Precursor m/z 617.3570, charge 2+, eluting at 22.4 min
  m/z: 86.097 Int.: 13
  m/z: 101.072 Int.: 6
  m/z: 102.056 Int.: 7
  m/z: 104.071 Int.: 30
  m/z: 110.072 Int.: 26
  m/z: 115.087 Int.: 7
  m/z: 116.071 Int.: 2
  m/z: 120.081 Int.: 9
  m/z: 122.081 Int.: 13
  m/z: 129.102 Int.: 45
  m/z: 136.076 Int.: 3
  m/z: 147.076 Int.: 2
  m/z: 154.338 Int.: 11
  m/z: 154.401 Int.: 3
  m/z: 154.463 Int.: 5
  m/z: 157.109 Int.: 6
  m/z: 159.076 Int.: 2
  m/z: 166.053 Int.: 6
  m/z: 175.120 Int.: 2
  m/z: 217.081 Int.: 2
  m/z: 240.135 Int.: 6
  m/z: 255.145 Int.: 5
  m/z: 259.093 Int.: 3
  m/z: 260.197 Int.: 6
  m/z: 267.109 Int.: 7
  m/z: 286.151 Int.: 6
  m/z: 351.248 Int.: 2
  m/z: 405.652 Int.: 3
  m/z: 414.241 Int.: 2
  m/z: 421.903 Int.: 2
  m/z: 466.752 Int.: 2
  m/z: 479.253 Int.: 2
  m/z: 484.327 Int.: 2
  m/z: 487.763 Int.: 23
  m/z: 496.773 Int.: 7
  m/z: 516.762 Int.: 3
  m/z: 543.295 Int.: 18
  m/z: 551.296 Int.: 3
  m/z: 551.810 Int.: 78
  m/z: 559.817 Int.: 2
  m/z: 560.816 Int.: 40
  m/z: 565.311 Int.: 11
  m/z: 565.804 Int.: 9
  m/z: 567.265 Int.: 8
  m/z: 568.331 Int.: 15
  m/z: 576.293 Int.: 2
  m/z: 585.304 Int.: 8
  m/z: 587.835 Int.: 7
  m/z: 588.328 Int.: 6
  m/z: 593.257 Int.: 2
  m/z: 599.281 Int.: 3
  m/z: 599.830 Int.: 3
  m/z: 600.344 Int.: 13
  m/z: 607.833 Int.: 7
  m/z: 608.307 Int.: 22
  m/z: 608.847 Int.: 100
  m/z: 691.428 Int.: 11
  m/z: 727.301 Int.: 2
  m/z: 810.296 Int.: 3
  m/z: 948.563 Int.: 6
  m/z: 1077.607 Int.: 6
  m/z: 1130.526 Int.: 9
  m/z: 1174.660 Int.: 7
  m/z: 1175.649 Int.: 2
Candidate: REKEQFRKL
Confidence: 0.98
Molecular formula: C54H92N18O15
Calculated monoisotopic mass: 1232.6990 Da
Mass error: +0.4 ppm
Explained intensity: 43%
Backbone bonds with an ion: 6 of 8
Protein: Heterogeneous nuclear ribonucleoproteins A2/B1 (HNRNPA2B1, P22626)
Location: 15-23
Taxon: Homo sapiens
Neutral mass: 1232.699 Da
Residues whose order the peaks leave open: Q5-R7
Interpreted peaks:
  m/z: 86.097 Int.: 13 [immonium L/I]
  m/z: 101.072 Int.: 6 [immonium Q]
  m/z: 102.056 Int.: 7 [immonium E]
  m/z: 104.071 Int.: 30 [unassigned]
  m/z: 110.072 Int.: 26 [unassigned]
  m/z: 115.087 Int.: 7 [unassigned]
  m/z: 116.071 Int.: 2 [unassigned]
  m/z: 120.081 Int.: 9 [immonium F]
  m/z: 122.081 Int.: 13 [unassigned]
  m/z: 129.102 Int.: 45 [unassigned]
  m/z: 136.076 Int.: 3 [unassigned]
  m/z: 147.076 Int.: 2 [unassigned]
  m/z: 154.338 Int.: 11 [unassigned]
  m/z: 154.401 Int.: 3 [unassigned]
  m/z: 154.463 Int.: 5 [unassigned]
  m/z: 157.109 Int.: 6 [unassigned]
  m/z: 159.076 Int.: 2 [unassigned]
  m/z: 166.053 Int.: 6 [unassigned]
  m/z: 175.120 Int.: 2 [unassigned]
  m/z: 217.081 Int.: 2 [unassigned]
  m/z: 240.135 Int.: 6 [unassigned]
  m/z: 255.145 Int.: 5 [unassigned]
  m/z: 259.093 Int.: 3 [unassigned]
  m/z: 260.197 Int.: 6 [y2]
  m/z: 267.109 Int.: 7 [unassigned]
  m/z: 286.151 Int.: 6 [b2]
  m/z: 351.248 Int.: 2 [unassigned]
  m/z: 405.652 Int.: 3 [unassigned]
  m/z: 414.241 Int.: 2 [b3]
  m/z: 421.903 Int.: 2 [unassigned]
  m/z: 466.752 Int.: 2 [unassigned]
  m/z: 479.253 Int.: 2 [b7-17^2]
  m/z: 484.327 Int.: 2 [unassigned]
  m/z: 487.763 Int.: 23 [b7^2]
  m/z: 496.773 Int.: 7 [unassigned]
  m/z: 516.762 Int.: 3 [unassigned]
  m/z: 543.295 Int.: 18 [b4]
  m/z: 551.296 Int.: 3 [unassigned]
  m/z: 551.810 Int.: 78 [b8^2]
  m/z: 559.817 Int.: 2 [unassigned]
  m/z: 560.816 Int.: 40 [unassigned]
  m/z: 565.311 Int.: 11 [unassigned]
  m/z: 565.804 Int.: 9 [unassigned]
  m/z: 567.265 Int.: 8 [unassigned]
  m/z: 568.331 Int.: 15 [unassigned]
  m/z: 576.293 Int.: 2 [unassigned]
  m/z: 585.304 Int.: 8 [unassigned]
  m/z: 587.835 Int.: 7 [unassigned]
  m/z: 588.328 Int.: 6 [unassigned]
  m/z: 593.257 Int.: 2 [unassigned]
  m/z: 599.281 Int.: 3 [unassigned]
  m/z: 599.830 Int.: 3 [unassigned]
  m/z: 600.344 Int.: 13 [unassigned]
  m/z: 607.833 Int.: 7 [unassigned]
  m/z: 608.307 Int.: 22 [unassigned]
  m/z: 608.847 Int.: 100 [parent-17^2]
  m/z: 691.428 Int.: 11 [y5]
  m/z: 727.301 Int.: 2 [unassigned]
  m/z: 810.296 Int.: 3 [unassigned]
  m/z: 948.563 Int.: 6 [y7]
  m/z: 1077.607 Int.: 6 [y8]
  m/z: 1130.526 Int.: 9 [unassigned]
  m/z: 1174.660 Int.: 7 [unassigned]
  m/z: 1175.649 Int.: 2 [unassigned]

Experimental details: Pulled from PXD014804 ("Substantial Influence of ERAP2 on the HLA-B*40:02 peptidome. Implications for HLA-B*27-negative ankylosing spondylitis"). The sample analysed here came from Homo sapiens. Experimental condition: strain: HMy2.C1R transfected with HLA-B*40:02; material: B lymphoblastoid cells; extract: HLA class I-bound peptides (W6/32 immunoaffinity, acid elution). Which protease was used? None; the peptides were measured undigested. Measured on Q Exactive (HCD).